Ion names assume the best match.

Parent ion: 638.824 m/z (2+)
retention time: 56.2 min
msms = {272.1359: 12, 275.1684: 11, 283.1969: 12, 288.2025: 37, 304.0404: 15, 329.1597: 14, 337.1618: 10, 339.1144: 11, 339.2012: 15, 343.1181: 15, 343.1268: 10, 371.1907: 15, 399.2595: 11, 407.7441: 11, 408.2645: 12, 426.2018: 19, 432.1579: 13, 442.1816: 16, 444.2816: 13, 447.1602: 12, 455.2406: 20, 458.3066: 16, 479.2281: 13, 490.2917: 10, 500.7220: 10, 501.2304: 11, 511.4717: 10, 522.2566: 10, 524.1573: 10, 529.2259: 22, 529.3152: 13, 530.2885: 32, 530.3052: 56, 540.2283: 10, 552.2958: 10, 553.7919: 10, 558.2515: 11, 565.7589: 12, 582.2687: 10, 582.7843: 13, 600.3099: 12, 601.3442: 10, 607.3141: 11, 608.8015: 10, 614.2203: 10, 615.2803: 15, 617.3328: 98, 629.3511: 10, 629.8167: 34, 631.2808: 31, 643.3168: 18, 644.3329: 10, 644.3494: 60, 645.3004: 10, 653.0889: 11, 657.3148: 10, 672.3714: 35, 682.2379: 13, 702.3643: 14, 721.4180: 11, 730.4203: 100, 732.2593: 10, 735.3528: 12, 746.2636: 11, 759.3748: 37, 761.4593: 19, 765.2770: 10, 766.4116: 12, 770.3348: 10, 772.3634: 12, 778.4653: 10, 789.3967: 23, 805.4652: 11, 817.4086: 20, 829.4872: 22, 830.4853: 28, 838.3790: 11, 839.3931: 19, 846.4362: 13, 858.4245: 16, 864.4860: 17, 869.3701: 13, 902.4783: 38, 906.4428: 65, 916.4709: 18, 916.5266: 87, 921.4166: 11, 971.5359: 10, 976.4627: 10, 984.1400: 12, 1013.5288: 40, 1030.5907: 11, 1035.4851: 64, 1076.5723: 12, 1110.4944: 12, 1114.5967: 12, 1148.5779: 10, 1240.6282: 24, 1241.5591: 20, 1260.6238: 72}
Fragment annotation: y2 = 288.20, b3 = 371.19, b4-NH3 = 501.23, y4 = 530.31, b5-H2O = 615.28, prec-H2O²⁺ = 629.82, y5 = 644.35, y6 = 759.37, y7 = 906.44, y8 = 1035.49, y9 = 1148.58
Proposed sequence: QLEFDNNQLR
Probability correct: 90%
Mods: none
Chemical formula: C54H85N17O19
Intensity explained: 20%
Backbone bonds with an ion: 7 of 9
From protein: Pyruvate carboxylase (pyr1, Q9UUE1)
Measured neutral mass: 1275.633 Da
Order not fixed by the main ion series: N7-Q8, L9-R10

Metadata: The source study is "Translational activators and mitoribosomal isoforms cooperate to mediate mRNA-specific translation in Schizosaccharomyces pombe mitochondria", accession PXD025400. The sample under study is from Schizosaccharomyces pombe 927. The protein sample was treated with trypsin for digestion. Which instrument? timsTOF Pro.